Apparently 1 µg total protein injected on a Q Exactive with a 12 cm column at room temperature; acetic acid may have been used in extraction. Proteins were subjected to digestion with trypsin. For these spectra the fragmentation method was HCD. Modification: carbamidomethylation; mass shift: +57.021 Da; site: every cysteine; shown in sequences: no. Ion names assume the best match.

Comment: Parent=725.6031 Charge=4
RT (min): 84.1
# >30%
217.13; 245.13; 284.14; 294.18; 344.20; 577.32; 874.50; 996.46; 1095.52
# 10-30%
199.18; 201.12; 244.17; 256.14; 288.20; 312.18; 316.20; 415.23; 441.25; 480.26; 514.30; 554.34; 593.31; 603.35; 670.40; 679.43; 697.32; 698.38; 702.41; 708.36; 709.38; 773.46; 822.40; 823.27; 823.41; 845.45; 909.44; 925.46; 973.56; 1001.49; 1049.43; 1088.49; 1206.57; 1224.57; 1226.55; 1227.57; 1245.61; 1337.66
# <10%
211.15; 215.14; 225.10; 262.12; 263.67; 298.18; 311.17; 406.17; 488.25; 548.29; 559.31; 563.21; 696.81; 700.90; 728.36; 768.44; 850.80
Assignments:
- 294.18: y2 +FK
- 480.26: y3 +W
- 577.32: y4 +P
- 708.36: y5 +M
- 822.40: y6 +N
- 909.44: y7 +S
- 996.46: y8 +S
- 1095.52: y9 +V
- 1224.57: y10 +E
- 1337.66: y11 +L
- 1088.49: y19²⁺
- 415.23: b4
- 514.30: b5 +V
- 1206.57: y10-H2O
- 298.18: internal PIS
- 344.20: internal VPF
- 406.17: internal SGFN
- 441.25: internal PFVP
- 554.34: internal PFVPI
Sequence: AVPFVPISGFNGDNM[Oxidation]LEVSSNMPWFK 0.99
Mods: oxidation on M15; Molecular formula: C133H195N31O38S2; Calculated monoisotopic mass: 2898.3721 Da; Share of listed intensity explained: 44%; Bond coverage: 13 of 25; Measured neutral mass: 2898.383 Da; Order not fixed by the main ion series: A1-F4, P6-I7, S8-M15, F25-K26